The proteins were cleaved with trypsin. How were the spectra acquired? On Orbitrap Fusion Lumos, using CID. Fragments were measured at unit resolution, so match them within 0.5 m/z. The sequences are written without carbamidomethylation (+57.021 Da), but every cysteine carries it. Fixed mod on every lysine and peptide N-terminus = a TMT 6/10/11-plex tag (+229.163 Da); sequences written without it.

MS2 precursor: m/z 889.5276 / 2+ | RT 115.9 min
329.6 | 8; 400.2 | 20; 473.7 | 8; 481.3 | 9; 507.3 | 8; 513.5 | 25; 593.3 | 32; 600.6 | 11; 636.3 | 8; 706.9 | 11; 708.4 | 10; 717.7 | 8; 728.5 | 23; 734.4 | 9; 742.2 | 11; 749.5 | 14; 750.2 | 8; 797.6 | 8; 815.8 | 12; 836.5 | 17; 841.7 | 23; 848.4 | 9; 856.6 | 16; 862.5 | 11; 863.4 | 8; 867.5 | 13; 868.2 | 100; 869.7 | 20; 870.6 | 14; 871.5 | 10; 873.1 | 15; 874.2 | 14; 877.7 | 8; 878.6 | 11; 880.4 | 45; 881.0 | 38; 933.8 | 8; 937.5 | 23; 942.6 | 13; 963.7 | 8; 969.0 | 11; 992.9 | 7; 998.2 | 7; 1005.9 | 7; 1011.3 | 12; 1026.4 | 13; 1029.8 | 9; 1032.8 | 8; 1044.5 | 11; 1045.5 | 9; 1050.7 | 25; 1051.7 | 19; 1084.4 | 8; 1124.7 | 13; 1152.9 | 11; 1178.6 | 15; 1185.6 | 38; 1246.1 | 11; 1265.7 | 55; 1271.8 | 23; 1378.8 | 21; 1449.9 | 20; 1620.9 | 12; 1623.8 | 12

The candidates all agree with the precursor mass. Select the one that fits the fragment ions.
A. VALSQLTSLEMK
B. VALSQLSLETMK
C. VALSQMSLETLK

Which one? A, VALSQLTSLEMK. Match counts for b and y ions: 19 for A, 14 for B and 10 for C.

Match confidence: 0.99
Marked peaks: 1265.7: y9 | 880.4: parent-H2O 2+ | 1050.7: y7 | 513.5: b3 | 841.7: b6 | 1271.8: b10 | 728.5: b5 | 937.5: y6 | 1378.8: y10 | 400.2: b2 | 1449.9: y11 | 1051.7: y7 13C | 836.5: y5 | 1178.6: y8 | 749.5: y4 | 942.6: b7 | 1124.7: b9-H2O | 507.3: y2 | 636.3: y3